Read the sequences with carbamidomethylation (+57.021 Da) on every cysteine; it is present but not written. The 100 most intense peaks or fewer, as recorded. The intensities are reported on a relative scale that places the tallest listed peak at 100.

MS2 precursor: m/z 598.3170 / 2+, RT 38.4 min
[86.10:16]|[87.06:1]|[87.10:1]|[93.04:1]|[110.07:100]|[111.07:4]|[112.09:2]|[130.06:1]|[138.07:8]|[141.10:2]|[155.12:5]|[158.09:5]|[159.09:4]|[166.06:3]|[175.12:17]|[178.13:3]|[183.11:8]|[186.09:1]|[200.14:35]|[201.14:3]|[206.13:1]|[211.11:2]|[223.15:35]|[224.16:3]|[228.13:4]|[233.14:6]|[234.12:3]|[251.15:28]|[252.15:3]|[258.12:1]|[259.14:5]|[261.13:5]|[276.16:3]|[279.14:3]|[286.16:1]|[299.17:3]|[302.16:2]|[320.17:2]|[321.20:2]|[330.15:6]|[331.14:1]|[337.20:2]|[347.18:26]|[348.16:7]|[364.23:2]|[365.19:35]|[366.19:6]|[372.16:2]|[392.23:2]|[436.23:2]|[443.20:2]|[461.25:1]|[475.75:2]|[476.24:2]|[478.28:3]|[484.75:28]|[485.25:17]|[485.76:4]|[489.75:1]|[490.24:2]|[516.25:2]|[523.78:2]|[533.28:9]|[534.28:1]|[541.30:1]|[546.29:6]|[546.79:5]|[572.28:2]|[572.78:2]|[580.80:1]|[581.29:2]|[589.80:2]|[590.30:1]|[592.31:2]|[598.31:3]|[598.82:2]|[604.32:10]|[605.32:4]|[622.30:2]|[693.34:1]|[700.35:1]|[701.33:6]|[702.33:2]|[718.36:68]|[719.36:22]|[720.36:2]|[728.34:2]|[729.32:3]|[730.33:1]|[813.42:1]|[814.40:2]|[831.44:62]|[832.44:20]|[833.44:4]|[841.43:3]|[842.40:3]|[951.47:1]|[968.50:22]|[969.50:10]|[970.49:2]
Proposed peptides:
* NLHINAWATR [0.99]
Theoretical neutral mass: 1194.6258 Da | Cleavages seen: 8 of 9 | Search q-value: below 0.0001 | Protein match: Alginate export domain-containing protein (NITMOv2_4425, A0A0K2GIM6) | Residues: 385-394 | Taxon: Nitrospira moscoviensis | Observed mass: 1194.619 Da
Matched peaks: imm(L/I) (86.10); a1 (87.06); imm(L/I) isotope (87.10); imm(H) (110.07); imm(H) isotope (111.07); imm(R-NH3) (112.09); y1-NH3 (158.09); imm(W) (159.09); y1 (175.12); int(NA) (186.09); a2 (200.14); a2 isotope (201.14); b2-NH3 (211.11); int(LH-CO) (223.15); int(LH-CO) isotope (224.16); b2 (228.13); int(LH) (251.15); int(LH) isotope (252.15); int(AW) (258.12); y2-NH3 (259.14); y2 (276.16); int(INA) (299.17); a3 (337.20); b3-H2O (347.18); b3-NH3 (348.16); int(LHI) (364.23); b3 (365.19); b3 isotope (366.19); int(NAW) (372.16); int(HINA) (436.23); int(NAWA) (443.20); b4-NH3 (461.25); y8-H2O++ (475.75); y8-NH3++ (476.24); b4 (478.28); y8++ (484.75); y8++ isotope (485.25); y8++ 2nd isotope (485.76); y4-NH3 (516.25); y4 (533.28); y4 isotope (534.28); y9++ (541.30); p-NH3++ (589.80); p-NH3++ isotope (590.30); b5 (592.31); p++ (598.31); p++ isotope (598.82); y5 (604.32); y5 isotope (605.32); y6-H2O (700.35); y6-NH3 (701.33); y6-NH3 isotope (702.33); y6 (718.36); y6 isotope (719.36); y7 (831.44); y7 isotope (832.44); y7 2nd isotope (833.44); y8-NH3 (951.47); y8 (968.50); y8 isotope (969.50)

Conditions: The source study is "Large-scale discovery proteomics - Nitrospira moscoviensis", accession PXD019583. The sample was sourced from Nitrospira moscoviensis. Conditions of this sample: run type: fraction series; strain: M-1; genome: NZ_CP011801.1; material: cells; medium: NOB mineral salts medium with nitrite; setting: membrane bioreactor, steady state; extract: soluble protein fraction, high pH reversed-phase fractionated; fraction: high pH fraction 6. Digestion of the proteins employed trypsin. Acquired on Q Exactive.